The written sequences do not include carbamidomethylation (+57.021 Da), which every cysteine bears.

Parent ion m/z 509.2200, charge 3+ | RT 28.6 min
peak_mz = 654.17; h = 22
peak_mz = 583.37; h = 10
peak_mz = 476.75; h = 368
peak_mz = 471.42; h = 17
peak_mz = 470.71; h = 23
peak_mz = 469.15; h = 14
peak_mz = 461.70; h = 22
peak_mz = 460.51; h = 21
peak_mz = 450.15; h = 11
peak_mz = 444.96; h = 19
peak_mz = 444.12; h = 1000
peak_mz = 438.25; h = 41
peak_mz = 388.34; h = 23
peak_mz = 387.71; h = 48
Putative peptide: RNS[Phospho]S[Phospho]FSVKPSEK, low; or RNS[Phospho]SFS[Phospho]VKPSEK, very low; or RNS[Phospho]SFSVKPS[Phospho]EK, very low; or RNSS[Phospho]FS[Phospho]VKPSEK, very low
Precursor neutral mass: 1524.638 Da
What each peak is for the first candidate:
peak_mz = 654.17; h = 22; id = b5-H3PO4
peak_mz = 583.37; h = 10; id = ?
peak_mz = 476.75; h = 368; id = precursor-H3PO4 3+
peak_mz = 471.42; h = 17; id = ?
peak_mz = 470.71; h = 23; id = ?
peak_mz = 469.15; h = 14; id = ?
peak_mz = 461.70; h = 22; id = ?
peak_mz = 460.51; h = 21; id = ?
peak_mz = 450.15; h = 11; id = ?
peak_mz = 444.96; h = 19; id = ?
peak_mz = 444.12; h = 1000; id = ?
peak_mz = 438.25; h = 41; id = b3
peak_mz = 388.34; h = 23; id = ?
peak_mz = 387.71; h = 48; id = y7 2+

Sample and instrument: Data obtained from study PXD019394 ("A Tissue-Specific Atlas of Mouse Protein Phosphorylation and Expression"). Sample from Mus musculus. Part of a tissue atlas of mouse protein expression and phosphorylation across nine tissues. These runs hold brain protein expression profiled by GeLC-MS, with 12 gel slices, and testis phosphoproteome profiled by SCX fractionation and IMAC enrichment, with 12 fractions each injected twice. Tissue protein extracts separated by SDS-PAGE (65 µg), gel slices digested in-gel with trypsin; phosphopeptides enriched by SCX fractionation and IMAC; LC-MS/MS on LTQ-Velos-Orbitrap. Conditions of this sample: run type: fraction series; material: testis; extract: phosphopeptides, SCX-IMAC enrichment; fraction: 11. Protease used: trypsin. The fragmentation method was CID. Low-resolution MS/MS; allow 0.5 m/z on fragment masses.